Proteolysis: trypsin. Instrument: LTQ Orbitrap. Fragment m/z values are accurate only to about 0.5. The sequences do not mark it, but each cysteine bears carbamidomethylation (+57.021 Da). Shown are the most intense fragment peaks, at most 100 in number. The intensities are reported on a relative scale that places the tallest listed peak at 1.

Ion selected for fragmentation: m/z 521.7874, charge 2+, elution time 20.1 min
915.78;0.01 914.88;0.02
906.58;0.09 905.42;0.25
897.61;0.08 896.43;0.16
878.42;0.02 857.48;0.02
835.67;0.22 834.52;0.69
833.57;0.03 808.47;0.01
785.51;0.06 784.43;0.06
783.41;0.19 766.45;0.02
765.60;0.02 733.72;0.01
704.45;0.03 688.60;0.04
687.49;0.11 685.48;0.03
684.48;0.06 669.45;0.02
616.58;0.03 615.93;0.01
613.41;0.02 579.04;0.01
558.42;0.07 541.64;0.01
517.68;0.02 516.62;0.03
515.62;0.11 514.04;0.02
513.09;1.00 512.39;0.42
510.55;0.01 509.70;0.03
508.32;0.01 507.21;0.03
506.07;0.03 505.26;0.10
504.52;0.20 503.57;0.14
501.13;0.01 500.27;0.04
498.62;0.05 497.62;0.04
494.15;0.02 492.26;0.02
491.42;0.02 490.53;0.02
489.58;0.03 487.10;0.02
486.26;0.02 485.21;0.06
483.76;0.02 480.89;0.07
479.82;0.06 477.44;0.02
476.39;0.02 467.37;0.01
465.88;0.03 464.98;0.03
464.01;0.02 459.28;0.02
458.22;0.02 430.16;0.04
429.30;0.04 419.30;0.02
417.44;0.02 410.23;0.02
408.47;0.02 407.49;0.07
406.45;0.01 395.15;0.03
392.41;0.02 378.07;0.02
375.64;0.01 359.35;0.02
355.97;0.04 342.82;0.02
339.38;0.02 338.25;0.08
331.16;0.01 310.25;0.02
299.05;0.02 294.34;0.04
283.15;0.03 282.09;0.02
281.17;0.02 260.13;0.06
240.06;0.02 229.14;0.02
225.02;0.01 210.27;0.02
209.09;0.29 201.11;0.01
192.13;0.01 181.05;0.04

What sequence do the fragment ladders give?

The precursor m/z of 521.7874 at charge 2+ translates to a neutral mass of 1041.560 Da.

y ladder from the C-terminus, baseline water + proton = 19.018:
y2 260.13: +241.11 = a gap consistent with K/Q + L/I
y(n) 558.42: +298.29 = an unread stretch
y(n) 687.49: +129.07 = E
y(n) 834.52: +147.03 = F
y(n) 905.42: +70.90 = A
From the last y ion to the whole peptide (MH+): 137.15 = H

From the N-terminus, the b series, with one proton (1.007) as its origin:
b2 209.09: +208.08 = a gap consistent with A + H
b4 485.21: +276.12 = a gap consistent with E + F, or E + M(+15.99), or L/I + Y
b5 613.41: +128.20 = K/Q
b7 783.41: +170.00 = a gap consistent with A + V, or G + L/I
b8 896.43: +113.02 = L/I
From the last b ion to the whole peptide (MH+ - H2O): 128.13 = K/Q

Together the steps give HAFE(K/Q)[170.00 Da]L(K/Q), with each open stretch written as its mass. Leu and Ile weigh the same, so both are written L.

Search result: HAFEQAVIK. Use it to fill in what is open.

AV weighs 170.106, for the gap of 170.00.
The peptide's calculated mass is 1041.561 Da.

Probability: 0.99
What each peak is:
181.05  a2
209.09  b2
260.13  y2
338.25  b3-H2O
485.21  b4
486.26  b4 M+1
513.09  precursor-H2O(2+)
558.42  y5
613.41  b5
669.45  y6-H2O
687.49  y6
688.60  y6 M+1
783.41  b7
784.43  b7 M+1
834.52  y7
835.67  y7 M+1
896.43  b8
897.61  b8 M+1
905.42  y8
906.58  y8 M+1